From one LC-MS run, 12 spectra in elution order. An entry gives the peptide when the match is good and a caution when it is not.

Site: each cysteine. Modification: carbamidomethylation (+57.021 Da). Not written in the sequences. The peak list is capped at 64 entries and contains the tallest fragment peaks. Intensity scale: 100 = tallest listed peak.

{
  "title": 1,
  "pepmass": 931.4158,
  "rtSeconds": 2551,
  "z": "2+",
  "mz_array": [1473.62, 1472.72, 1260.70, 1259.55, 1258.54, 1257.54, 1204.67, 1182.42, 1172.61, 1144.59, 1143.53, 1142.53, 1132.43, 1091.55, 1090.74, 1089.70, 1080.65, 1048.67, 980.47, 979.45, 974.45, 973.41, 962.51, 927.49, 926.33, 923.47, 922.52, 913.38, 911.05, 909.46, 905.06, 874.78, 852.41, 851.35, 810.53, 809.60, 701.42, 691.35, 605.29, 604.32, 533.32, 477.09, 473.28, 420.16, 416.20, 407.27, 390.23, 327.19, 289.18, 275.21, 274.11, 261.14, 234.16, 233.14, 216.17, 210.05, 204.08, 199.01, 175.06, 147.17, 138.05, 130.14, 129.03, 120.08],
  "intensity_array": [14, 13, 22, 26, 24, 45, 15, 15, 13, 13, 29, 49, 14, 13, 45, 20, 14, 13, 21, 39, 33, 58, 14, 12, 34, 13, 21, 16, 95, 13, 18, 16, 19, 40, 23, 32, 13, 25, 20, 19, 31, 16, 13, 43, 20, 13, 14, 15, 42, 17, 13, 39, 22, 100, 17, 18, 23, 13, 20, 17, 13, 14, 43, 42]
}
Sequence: FIQ(+0.98)SQDYQCSALMGGR (confidence 0.98)
Modifications: deamidation on Q3 | Calculated monoisotopic mass: 1860.8135 Da | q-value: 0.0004
Identified fragments: 175.06 is y1; 289.18 is y3; 420.16 is y4; 533.32 is y5; 604.32 is y6; 691.35 is y7; 851.35 is y8; 979.45 is y9; 1142.53 is y10; 1257.54 is y11; 1472.72 is y13; 261.14 is b2; 390.23 is b3; 477.09 is b4; 605.29 is b5; 1258.54 is b10; 962.51 is y9-NH3; 233.14 is a2; 922.52 is precursor-H2O 2+; 852.41 is y8 iso1; 980.47 is y9 iso1; 1143.53 is y10 iso1; 1473.62 is y13 iso1

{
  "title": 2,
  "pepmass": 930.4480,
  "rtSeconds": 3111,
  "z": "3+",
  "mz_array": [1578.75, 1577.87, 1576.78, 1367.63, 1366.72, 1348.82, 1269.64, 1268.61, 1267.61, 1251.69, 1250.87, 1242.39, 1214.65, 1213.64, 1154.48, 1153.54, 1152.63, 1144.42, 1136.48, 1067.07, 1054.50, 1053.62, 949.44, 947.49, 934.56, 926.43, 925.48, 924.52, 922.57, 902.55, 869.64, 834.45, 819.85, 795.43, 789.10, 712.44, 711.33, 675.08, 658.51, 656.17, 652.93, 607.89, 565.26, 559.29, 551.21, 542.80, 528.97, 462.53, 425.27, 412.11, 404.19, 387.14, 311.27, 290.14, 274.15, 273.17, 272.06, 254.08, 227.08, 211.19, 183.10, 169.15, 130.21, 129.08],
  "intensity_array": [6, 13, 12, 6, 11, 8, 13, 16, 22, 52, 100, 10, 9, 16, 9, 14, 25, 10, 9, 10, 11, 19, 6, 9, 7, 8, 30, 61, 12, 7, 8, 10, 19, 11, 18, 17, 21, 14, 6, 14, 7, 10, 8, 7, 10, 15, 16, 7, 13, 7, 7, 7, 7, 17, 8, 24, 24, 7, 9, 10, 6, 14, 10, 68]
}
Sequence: CKPVN(+0.98)TFVHEPLVDVQ(+0.98)NVCFQEK (confidence 0.35); alternatively CKPVN(+0.98)TFVHEPLVDVQN(+0.98)VCFQEK (confidence 0.15); alternatively none of these (confidence 0.50)
Too few site-determining ions to place the modification firmly.
Identified fragments, assuming the first: 404.19 is y3; 551.21 is y4; 711.33 is y5; 924.52 is y7; 1053.62 is y8; 1152.63 is y9; 1267.61 is y10; 1366.72 is y11; 1576.78 is y13; 789.10 is y13 2+; 1250.87 is y21 2+; 834.45 is y21 3+; 947.49 is b8; 542.80 is b9 2+; 1213.64 is b10; 656.17 is b11 2+; 819.85 is b14 2+; 129.08 is y1-H2O; 1348.82 is y11-H2O; 675.08 is y11-H2O 2+; 1242.39 is y21-H2O 2+; 925.48 is y7 iso1; 1054.50 is y8 iso1; 1153.54 is y9 iso1; 1214.65 is b10 iso1; 1268.61 is y10 iso1; 1367.63 is y11 iso1; 1577.87 is y13 iso1

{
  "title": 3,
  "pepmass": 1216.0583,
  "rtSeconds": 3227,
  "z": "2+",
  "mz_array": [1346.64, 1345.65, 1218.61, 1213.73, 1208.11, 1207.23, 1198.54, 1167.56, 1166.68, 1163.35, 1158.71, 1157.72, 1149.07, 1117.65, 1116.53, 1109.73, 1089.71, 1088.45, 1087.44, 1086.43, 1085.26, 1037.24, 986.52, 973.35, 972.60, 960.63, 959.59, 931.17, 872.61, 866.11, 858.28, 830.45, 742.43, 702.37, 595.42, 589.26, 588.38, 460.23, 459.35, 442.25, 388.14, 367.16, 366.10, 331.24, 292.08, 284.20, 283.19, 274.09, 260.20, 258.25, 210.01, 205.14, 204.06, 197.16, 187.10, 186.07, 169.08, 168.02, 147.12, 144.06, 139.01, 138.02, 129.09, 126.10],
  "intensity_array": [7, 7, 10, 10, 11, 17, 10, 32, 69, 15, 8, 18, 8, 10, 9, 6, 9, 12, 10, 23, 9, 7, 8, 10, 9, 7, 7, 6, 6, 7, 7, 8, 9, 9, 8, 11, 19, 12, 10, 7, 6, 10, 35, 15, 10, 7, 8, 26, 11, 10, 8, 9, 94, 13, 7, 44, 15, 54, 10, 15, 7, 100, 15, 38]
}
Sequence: VPGQ(+0.98)GSSEDDLQEEEQIEQ(+0.98)AIK (confidence 0.40); alternatively VPGQGSSEDDLQEEEQIEQ(+0.98)AIK selected as M+1 (confidence 0.15); alternatively VPGQGSSEDDLQ(+0.98)EEEQIEQ(+0.98)AIK (confidence 0.15); alternatively VPGQGSSEDDLQEEEQ(+0.98)IEQ(+0.98)AIK (confidence 0.05); alternatively none of these (confidence 0.25)
Identified fragments, assuming the first: 147.12 is y1; 260.20 is y2; 331.24 is y3; 460.23 is y4; 589.26 is y5; 702.37 is y6; 830.45 is y7; 959.59 is y8; 1088.45 is y9; 1345.65 is y11; 1089.71 is y19 2+; 1166.68 is y21 2+; 197.16 is b2; 858.28 is b9; 973.35 is b10; 1086.43 is b11; 129.09 is y1-H2O; 442.25 is y4-H2O; 366.10 is b4-NH3; 1207.23 is precursor-H2O 2+; 367.16 is b4-NH3 iso1; 1087.44 is b11 iso1; 1346.64 is y11 iso1

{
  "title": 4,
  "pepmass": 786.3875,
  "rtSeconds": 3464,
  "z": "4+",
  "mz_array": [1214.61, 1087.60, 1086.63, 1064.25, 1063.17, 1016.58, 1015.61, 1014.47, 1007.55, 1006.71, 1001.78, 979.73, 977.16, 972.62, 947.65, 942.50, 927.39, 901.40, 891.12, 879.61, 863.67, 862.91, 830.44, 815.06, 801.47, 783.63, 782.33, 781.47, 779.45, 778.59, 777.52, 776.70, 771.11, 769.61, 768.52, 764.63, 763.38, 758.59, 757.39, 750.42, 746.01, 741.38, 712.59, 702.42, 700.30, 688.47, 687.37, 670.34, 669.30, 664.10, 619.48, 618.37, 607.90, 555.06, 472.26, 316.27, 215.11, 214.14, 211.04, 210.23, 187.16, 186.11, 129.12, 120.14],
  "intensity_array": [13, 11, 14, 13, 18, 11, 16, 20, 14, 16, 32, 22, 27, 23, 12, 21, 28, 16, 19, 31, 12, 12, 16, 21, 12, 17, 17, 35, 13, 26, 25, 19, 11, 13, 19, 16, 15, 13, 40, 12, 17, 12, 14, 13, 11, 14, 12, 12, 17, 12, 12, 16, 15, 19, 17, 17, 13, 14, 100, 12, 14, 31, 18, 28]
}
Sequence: NVTADKDGVADVSIEDSVISLSGDHCIIGR (confidence 0.90)
Modifications: only the fixed ones | Calculated monoisotopic mass: 3141.5248 Da | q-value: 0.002
Identified fragments: 618.37 is y5; 927.39 is y8; 1014.47 is y9; 1214.61 is y11; 607.90 is y11 2+; 757.39 is y14 2+; 815.06 is y15 2+; 879.61 is y16 2+; 979.73 is y18 2+; 781.47 is y22 3+; 214.14 is b2; 801.47 is b8; 186.11 is a2; 1086.63 is y20 2+ or b11; 1015.61 is y9 iso1

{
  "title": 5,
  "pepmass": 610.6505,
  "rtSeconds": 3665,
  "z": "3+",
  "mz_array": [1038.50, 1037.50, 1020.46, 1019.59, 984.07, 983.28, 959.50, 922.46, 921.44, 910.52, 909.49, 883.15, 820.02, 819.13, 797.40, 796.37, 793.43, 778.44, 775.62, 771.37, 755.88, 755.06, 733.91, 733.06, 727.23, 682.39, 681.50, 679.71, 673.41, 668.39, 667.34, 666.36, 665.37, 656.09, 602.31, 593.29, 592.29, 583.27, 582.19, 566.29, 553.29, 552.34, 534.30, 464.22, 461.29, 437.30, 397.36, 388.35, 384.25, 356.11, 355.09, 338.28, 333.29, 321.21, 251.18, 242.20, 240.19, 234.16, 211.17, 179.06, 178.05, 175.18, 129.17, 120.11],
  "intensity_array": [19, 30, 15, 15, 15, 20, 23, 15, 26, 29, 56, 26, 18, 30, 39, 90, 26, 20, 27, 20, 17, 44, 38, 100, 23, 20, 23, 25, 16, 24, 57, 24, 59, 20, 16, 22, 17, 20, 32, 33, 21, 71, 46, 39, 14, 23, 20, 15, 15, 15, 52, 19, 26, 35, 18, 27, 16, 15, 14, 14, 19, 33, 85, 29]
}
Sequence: HLDSVLQQLQ(+0.98)TEVYR (confidence 0.99)
Modifications: deamidation on Q10 | Calculated monoisotopic mass: 1828.9319 Da | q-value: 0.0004
Identified fragments: 175.18 is y1; 338.28 is y2; 437.30 is y3; 566.29 is y4; 667.34 is y5; 796.37 is y6; 909.49 is y7; 1037.50 is y8; 733.06 is y12 2+; 251.18 is b2; 552.34 is b5; 665.37 is b6; 333.29 is b6 2+; 793.43 is b7; 397.36 is b7 2+; 921.44 is b8; 461.29 is b8 2+; 582.19 is b10 2+; 1020.46 is y8-NH3; 534.30 is b5-H2O; 388.35 is b7-H2O 2+; 553.29 is b5 iso1; 666.36 is b6 iso1; 668.39 is y5 iso1; 797.40 is y6 iso1; 910.52 is y7 iso1; 922.46 is b8 iso1; 1038.50 is y8 iso1

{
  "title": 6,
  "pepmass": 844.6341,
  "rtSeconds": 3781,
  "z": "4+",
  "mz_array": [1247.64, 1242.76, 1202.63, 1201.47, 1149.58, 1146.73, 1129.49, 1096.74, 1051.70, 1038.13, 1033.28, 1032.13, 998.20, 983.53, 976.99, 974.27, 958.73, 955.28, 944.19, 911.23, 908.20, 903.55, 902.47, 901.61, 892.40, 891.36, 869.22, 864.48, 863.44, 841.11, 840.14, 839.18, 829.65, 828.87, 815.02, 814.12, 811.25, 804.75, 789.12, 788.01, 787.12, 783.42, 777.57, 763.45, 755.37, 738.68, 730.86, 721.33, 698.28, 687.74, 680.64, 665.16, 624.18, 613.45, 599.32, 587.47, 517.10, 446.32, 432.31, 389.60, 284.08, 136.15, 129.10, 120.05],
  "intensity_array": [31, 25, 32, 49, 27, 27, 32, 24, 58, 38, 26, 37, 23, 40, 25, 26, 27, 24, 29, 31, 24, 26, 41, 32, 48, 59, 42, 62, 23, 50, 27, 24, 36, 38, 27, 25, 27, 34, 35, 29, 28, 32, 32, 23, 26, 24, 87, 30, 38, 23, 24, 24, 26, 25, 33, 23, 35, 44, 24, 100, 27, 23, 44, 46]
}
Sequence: DHNCHNLPEGVADLTQIDVN(+0.98)VQDHFWDGK selected as M+1 (confidence 0.20); alternatively DHNCHNLPEGVADLTQIDVN(+0.98)VQ(+0.98)DHFWDGK (confidence 0.15); alternatively DHNCHNLPEGVADLTQ(+0.98)IDVNVQ(+0.98)DHFWDGK (confidence 0.05); alternatively none of these (confidence 0.60)
Identified fragments, assuming the first: 789.12 is y6; 1032.13 is y8; 958.73 is y16 2+; 1051.70 is y18 2+; 1129.49 is y20 2+; 1242.76 is y22 2+; 389.60 is b6 2+; 891.36 is b7; 446.32 is b7 2+; 587.47 is b10 2+; 787.12 is b14 2+ or y13 2+; 901.61 is y15 2+ or b16 2+; 120.05 is immonium F; 1033.28 is y8 iso1

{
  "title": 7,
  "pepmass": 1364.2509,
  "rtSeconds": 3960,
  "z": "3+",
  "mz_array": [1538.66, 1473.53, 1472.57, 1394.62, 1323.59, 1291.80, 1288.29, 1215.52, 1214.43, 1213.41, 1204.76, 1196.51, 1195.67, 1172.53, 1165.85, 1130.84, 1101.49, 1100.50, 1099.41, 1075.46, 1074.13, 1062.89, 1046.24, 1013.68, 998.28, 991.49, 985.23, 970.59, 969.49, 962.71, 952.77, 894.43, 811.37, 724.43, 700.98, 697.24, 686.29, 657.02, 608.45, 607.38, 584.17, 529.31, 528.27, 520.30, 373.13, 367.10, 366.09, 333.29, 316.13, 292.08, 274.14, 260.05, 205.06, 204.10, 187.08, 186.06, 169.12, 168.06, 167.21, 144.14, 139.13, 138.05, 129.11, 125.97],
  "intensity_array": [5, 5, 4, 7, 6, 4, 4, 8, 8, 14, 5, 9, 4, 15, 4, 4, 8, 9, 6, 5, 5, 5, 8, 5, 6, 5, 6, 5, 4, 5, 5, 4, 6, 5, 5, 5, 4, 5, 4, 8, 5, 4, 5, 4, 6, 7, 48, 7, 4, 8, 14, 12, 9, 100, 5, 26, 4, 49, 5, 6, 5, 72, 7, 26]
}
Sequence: KYSLDPEEIEN(+0.98)WVTEGPSEDEAVCVNCQNNSYGEK (confidence 0.60); alternatively KYSLDPEEIENWVTEGPSEDEAVCVNCQNNSYGEK selected as M+1 (confidence 0.10); alternatively none of these (confidence 0.30)
Identified fragments, assuming the first: 333.29 is y3; 167.21 is y3 2+; 697.24 is y6; 811.37 is y7; 1099.41 is y9; 1213.41 is y10; 1472.57 is y12; 1100.50 is y19 2+; 607.38 is b5; 1075.46 is b9; 129.11 is y1-H2O; 316.13 is y3-NH3; 1196.51 is y10-NH3; 274.14 is b2-H2O; 686.29 is b6-H2O; 608.45 is b5 iso1; 1214.43 is y10 iso1

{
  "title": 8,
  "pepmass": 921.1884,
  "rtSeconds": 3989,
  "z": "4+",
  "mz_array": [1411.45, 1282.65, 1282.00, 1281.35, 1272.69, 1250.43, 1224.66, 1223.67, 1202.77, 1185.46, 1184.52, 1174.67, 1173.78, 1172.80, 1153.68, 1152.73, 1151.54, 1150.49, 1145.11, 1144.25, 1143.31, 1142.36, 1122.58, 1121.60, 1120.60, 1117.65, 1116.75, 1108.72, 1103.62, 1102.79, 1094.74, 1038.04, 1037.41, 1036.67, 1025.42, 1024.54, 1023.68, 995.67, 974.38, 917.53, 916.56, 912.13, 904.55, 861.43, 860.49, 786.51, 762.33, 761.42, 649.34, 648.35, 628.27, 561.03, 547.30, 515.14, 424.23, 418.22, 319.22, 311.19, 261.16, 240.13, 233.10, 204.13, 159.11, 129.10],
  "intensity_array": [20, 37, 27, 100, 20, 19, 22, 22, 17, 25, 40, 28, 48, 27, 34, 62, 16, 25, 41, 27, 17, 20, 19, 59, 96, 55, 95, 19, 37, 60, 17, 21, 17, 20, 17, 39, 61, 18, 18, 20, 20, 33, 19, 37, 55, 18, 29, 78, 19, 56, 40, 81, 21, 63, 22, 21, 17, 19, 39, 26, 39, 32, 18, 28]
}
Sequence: GTVCFYGHLDVQPADRGDGWLTDPYVLTEVDGK selected as M+1 (confidence 0.85); alternatively none of these (confidence 0.15)
Modifications: only the fixed ones | Calculated monoisotopic mass: 3679.7253 Da
Identified fragments: 204.13 is y2; 319.22 is y3; 547.30 is y5; 648.35 is y6; 761.42 is y7; 860.49 is y8; 1120.60 is y10; 561.03 is y10 2+; 904.55 is y16 2+; 1152.73 is y21 2+; 1150.49 is b10; 1116.75 is b20 2+; 1223.67 is b22 2+; 1281.35 is b23 2+; 1411.45 is b25 2+; 974.38 is b26 3+; 129.10 is y1-H2O; 240.13 is b3-H2O; 418.22 is y4 or b4; 1023.68 is b19 2+ or y9; 916.56 is precursor-H2O 4+; 649.34 is y6 iso1; 762.33 is y7 iso1; 861.43 is y8 iso1; 1121.60 is y10 iso1; 1151.54 is b10 iso1

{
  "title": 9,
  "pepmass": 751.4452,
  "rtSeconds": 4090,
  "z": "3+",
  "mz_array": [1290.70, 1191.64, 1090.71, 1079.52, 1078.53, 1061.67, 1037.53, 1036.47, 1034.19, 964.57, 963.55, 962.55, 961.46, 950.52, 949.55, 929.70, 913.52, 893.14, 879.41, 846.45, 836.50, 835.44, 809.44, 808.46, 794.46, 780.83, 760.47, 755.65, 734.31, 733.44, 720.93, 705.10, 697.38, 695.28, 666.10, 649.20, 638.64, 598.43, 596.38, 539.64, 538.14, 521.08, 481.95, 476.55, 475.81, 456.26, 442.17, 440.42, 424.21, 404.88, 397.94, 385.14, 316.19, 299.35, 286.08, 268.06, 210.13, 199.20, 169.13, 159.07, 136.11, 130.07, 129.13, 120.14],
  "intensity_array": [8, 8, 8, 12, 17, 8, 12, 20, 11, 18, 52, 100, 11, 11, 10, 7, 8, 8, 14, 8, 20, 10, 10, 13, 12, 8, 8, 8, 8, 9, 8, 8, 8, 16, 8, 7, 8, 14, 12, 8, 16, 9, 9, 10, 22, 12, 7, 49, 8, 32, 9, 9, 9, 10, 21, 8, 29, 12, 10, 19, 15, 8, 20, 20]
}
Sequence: ARLDPAALAAQLVPAPVPAAALR (confidence 0.90)
Modifications: none | Calculated monoisotopic mass: 2251.3165 Da
Identified fragments: 598.43 is y6; 697.38 is y7; 794.46 is y8; 397.94 is y8 2+; 962.55 is y10; 481.95 is y10 2+; 1061.67 is y11; 456.26 is b4; 695.28 is b7; 808.46 is b8; 404.88 is b8 2+; 879.41 is b9; 440.42 is b9 2+; 950.52 is b10; 475.81 is b10 2+; 1078.53 is b11; 539.64 is b11 2+; 1191.64 is b12; 596.38 is b12 2+; 1290.70 is b13; 210.13 is b2-H2O; 720.93 is b15-H2O 2+; 963.55 is y10 iso1; 1079.52 is b11 iso1

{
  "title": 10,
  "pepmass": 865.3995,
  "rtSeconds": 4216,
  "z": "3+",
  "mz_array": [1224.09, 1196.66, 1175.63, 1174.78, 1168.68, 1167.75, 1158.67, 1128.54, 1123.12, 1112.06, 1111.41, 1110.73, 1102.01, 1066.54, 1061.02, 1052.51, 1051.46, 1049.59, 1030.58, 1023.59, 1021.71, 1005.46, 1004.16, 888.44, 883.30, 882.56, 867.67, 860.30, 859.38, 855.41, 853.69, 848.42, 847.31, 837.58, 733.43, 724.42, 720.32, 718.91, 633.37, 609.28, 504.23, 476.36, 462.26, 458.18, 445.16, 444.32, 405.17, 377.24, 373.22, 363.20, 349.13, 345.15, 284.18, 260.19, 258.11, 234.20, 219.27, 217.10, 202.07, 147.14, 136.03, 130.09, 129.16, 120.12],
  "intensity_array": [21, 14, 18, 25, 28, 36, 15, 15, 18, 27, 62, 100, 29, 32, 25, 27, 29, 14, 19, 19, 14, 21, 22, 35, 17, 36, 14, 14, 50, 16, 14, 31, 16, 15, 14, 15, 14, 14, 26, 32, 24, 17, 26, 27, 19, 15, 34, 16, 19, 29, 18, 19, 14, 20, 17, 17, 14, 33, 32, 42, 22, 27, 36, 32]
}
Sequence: EEGSDIEDEDMEELLNDTRLLK selected as M+1 (confidence 0.35); alternatively none of these (confidence 0.65)
Identified fragments: 147.14 is y1; 260.19 is y2; 373.22 is y3; 1110.73 is b19 2+; 1167.75 is b20 2+; 129.16 is y1-H2O; 1196.66 is y10-H2O; 1102.01 is b19-H2O 2+; 1158.67 is b20-H2O 2+; 847.31 is a8

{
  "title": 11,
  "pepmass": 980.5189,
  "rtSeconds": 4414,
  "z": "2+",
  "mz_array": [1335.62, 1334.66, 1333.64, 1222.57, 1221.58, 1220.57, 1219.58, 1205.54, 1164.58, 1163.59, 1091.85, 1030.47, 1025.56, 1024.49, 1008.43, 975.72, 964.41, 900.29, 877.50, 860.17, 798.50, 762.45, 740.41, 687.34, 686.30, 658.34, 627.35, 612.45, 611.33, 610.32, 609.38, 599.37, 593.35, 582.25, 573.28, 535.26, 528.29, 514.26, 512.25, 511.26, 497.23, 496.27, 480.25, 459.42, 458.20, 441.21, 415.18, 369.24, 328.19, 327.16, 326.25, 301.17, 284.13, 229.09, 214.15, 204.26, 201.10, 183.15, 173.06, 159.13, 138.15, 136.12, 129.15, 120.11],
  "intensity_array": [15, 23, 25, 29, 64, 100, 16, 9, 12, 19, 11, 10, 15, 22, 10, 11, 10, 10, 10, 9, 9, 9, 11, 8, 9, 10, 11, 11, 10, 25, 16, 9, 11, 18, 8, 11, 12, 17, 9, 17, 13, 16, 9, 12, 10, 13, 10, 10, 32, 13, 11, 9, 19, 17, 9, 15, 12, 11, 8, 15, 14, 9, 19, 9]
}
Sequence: ISVNNVLPVFDNLMQQ(+0.98)K (confidence 0.50); alternatively ISVNNVLPVFDNLMQ(+0.98)QK (confidence 0.45)
Too few site-determining ions to place the modification firmly.
Identified fragments, assuming the first: 535.26 is y4; 762.45 is y6; 877.50 is y7; 1024.49 is y8; 1220.57 is y10; 1333.64 is y11; 201.10 is b2; 528.29 is b5; 627.35 is b6; 740.41 is b7; 129.15 is y1-H2O; 183.15 is b2-H2O; 511.26 is b5-NH3; 609.38 is b6-H2O; 610.32 is b6-NH3; 173.06 is a2; 599.37 is a6; 120.11 is immonium F; 611.33 is b6-NH3 iso1; 1025.56 is y8 iso1; 1221.58 is y10 iso1; 1334.66 is y11 iso1

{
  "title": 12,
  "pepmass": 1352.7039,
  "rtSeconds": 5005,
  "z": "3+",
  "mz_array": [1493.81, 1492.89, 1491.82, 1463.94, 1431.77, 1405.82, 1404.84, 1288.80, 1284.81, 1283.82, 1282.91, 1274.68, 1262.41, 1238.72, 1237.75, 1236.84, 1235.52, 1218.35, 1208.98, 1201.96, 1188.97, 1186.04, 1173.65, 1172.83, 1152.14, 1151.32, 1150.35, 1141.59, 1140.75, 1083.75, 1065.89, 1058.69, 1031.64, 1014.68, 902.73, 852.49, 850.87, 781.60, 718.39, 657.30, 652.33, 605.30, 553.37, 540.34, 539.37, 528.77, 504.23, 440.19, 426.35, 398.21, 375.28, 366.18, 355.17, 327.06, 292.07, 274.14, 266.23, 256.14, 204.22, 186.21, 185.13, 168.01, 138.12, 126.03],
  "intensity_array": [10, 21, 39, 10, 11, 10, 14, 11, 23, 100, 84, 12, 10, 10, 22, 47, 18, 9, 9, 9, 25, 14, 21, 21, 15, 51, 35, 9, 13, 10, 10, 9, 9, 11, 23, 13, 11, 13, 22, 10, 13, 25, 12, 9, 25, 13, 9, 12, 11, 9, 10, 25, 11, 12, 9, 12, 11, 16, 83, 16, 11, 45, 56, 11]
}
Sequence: ALAAVLLQ(+0.98)ALDRPASPPAPSGSQQGPEEEAAEALLTETVR selected as M+1 (confidence 0.85); alternatively none of these (confidence 0.15)
Modifications: deamidation on Q8 | Calculated monoisotopic mass: 4054.0859 Da
Identified fragments: 274.14 is y2; 375.28 is y3; 504.23 is y4; 605.30 is y5; 718.39 is y6; 1031.64 is y9; 1173.65 is y11; 1431.77 is y13; 1150.35 is y22 2+; 1186.04 is y23 2+; 1282.91 is y25 2+; 185.13 is b2; 256.14 is b3; 426.35 is b5; 539.37 is b6; 781.60 is b8; 852.49 is b9; 1236.84 is b12; 1404.84 is b14; 1491.82 is b15; 327.06 is b4 or b7 2+; 652.33 is b7 or y12 2+; 540.34 is b6 iso1; 1237.75 is b12 iso1; 1405.82 is b14 iso1; 1492.89 is b15 iso1

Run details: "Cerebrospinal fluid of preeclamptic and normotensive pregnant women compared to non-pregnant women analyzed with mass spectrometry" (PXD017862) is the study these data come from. Biological source: Homo sapiens. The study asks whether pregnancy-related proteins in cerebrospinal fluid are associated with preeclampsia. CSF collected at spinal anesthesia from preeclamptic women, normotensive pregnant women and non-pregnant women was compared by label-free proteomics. Conditions of this sample: material: cerebrospinal fluid; clinical group: non-pregnant. Enzyme used for proteolysis: trypsin. Data were collected with HCD fragmentation on Orbitrap Fusion Lumos. Expect fragment mass errors of up to 0.5 m/z.